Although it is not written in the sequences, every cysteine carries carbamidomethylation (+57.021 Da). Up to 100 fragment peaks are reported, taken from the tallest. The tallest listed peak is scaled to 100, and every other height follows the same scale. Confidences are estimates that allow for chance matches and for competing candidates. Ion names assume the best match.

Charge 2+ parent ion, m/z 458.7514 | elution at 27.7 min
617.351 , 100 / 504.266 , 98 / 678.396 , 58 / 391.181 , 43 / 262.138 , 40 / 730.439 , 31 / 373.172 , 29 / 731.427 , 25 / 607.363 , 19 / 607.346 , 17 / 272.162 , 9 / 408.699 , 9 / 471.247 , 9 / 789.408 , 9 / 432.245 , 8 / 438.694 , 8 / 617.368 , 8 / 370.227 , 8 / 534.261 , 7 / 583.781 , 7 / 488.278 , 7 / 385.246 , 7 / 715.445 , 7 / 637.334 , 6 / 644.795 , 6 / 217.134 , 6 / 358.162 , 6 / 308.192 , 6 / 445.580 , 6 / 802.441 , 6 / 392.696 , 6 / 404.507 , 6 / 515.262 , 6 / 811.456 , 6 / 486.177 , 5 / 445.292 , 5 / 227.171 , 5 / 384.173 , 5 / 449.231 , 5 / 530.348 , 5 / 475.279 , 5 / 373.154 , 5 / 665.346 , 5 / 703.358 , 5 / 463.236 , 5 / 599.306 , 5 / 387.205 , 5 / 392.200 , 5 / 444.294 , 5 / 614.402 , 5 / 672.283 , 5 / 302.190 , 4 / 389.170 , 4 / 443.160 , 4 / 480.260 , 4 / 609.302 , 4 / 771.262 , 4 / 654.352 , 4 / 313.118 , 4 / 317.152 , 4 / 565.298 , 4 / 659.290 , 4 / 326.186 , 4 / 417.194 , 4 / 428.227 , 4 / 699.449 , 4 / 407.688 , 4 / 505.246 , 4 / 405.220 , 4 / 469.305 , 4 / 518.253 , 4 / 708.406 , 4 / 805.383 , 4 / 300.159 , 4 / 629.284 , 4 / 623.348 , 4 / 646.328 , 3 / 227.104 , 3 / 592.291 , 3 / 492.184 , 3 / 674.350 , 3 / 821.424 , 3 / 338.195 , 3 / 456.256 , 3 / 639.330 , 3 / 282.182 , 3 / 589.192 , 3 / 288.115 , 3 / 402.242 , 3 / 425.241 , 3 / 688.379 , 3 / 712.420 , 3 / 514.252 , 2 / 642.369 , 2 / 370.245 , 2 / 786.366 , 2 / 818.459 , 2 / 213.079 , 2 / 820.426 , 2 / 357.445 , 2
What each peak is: 262.138 y_2, 272.162 a_3, 300.159 b_3, 358.162 internal IED, 373.172 y_3-H2O, 391.181 y_3, 469.305 internal LIIE, 471.247 internal IIED, 504.266 y_4, 617.351 y_5, 712.420 y_6-H2O, 730.439 y_6
Proposed peptide: DALIIEDK
Est. probability: 99%
Monoisotopic mass: 915.4913 Da; Share of listed intensity explained: 43%; Bond coverage: 5 of 7; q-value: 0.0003; Neutral mass: 915.488 Da; Order taken from the database: D1-A2, D7-K8

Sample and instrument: Sample: Caulobacter vibrioides NA1000. Sample details: strain: NA1000; medium: PYE. Digestion was done with trypsin. The instrument used was timsTOF Pro.